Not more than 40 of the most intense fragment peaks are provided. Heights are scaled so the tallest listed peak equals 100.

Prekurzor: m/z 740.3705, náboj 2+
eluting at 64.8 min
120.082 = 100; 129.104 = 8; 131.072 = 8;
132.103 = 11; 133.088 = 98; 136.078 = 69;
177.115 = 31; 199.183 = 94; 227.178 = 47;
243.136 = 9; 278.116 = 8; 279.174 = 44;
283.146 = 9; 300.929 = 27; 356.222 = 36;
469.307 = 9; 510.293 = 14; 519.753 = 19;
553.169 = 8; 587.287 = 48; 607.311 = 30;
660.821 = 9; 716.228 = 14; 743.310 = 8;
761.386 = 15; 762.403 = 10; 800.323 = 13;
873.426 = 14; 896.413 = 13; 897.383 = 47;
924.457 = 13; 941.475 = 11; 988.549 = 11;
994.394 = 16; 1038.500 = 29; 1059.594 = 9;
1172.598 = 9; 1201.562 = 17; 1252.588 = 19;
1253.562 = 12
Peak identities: none made
Putative peptide: no confident match
Measured neutral mass: 1478.726 Da

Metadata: The sample: material: bacterial cells; medium: meat simulation medium; time: exponential growth phase. Proteins were proteolysed with trypsin. Instrument and fragmentation method: Q Exactive HF-X, HCD.